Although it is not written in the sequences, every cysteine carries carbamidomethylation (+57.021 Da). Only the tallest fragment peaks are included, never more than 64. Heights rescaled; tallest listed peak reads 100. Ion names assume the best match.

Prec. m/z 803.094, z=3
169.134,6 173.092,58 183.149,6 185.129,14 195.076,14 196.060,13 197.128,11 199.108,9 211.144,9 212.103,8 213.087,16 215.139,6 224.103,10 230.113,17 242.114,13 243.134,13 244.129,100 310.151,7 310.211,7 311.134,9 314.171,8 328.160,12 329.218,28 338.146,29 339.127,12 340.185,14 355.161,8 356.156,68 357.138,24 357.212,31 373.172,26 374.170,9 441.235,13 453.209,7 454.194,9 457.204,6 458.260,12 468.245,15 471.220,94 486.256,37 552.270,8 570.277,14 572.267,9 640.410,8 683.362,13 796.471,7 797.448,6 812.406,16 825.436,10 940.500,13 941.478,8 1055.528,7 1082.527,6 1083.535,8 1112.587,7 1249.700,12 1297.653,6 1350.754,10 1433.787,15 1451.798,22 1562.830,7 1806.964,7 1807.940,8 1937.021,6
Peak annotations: y2 +NP = 230.113, y4 +GS = 374.170, y5 +P = 471.220, y6 +T = 572.267, b2 +TA = 173.092, b3 +A = 244.129, b4 +I = 357.212, b5 +E = 486.256, b8 +PLE = 825.436, b10 +TE = 1055.528, b12 +IE = 1297.653, y2-H2O = 212.103, y2-NH3 = 213.087, y4-H2O = 356.156, y4-NH3 = 357.138, y5-H2O = 453.209, y5-NH3 = 454.194, y17-H2O = 1806.964, y17-NH3 = 1807.940, b5-H2O = 468.245, a4 = 329.218, a5 = 458.260, PV-CO internal = 169.134, PL-CO internal = 183.149, AI internal = 185.129, PV internal = 197.128, TP internal = 199.108, PL internal = 211.144, IT internal = 215.139, PGS-H2O internal = 224.103, PGS internal = 242.114, IE internal = 243.134, PVI internal = 310.211, AIE internal = 314.171, IEP internal = 340.185, PLET internal = 441.235, PLETE internal = 570.277, PLETEI internal = 683.362
Best hit: TAAIEPLETEIEKPVITTPGSNP, probability 99%
Modifications: none; Calculated monoisotopic mass: 2406.2530 Da; Explained intensity: 72%; Cleavages seen: 11 of 22; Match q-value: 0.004; Residues whose order the peaks leave open: T1-A2, P6-E8, T9-E10, I11-E12, K13-T17, G20-S21, N22-P23

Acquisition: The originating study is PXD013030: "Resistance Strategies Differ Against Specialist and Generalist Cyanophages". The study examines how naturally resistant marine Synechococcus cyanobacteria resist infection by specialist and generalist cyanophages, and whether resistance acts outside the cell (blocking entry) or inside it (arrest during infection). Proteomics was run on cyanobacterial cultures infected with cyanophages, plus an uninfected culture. Sample details: organism: Synechococcus; treatment: cyanophage infection. Proteins were proteolysed with trypsin. These are HCD spectra acquired on Q Exactive.